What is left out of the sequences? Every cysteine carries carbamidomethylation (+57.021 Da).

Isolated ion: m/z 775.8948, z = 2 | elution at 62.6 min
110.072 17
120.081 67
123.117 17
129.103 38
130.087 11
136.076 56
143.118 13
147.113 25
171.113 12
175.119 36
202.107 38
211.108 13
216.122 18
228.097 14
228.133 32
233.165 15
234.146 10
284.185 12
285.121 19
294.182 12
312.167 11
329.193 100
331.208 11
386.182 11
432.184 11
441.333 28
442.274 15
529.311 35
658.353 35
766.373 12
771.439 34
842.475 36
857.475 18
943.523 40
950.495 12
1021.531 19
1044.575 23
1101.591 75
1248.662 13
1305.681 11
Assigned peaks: 120.081: imm. F, 175.119: y1, 228.097: b3-H2O, 285.121: b4-H2O, 312.167: y3-NH3, 329.193: y3, 432.184: b5-H2O, 442.274: y4, 529.311: y5, 658.353: y6, 771.439: y7, 842.475: y8, 943.523: y9, 1044.575: y10, 1101.591: y11, 1248.662: y12, 1305.681: y13
Proposed sequence: GSTGFGTTALESLPGR, 99%
Monoisotopic mass: 1549.7736 Da
Intensity explained: 56%
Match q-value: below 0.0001
Source protein: acylaminoacyl-peptidase (Esi_0207_0039, D7FQR6)
Neutral mass: 1549.775 Da
Residues whose order the peaks leave open: G1-T3, P14-G15

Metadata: Taxonomy: Ectocarpus siliculosus. Recorded for this sample: strain: Ec32; material: histones from isolated nuclei; extract: acid-extracted histones, SDS-PAGE gel band, protease digest. Digestion of the proteins employed trypsin. The instrument was Q Exactive HF-X, and the fragmentation method was HCD.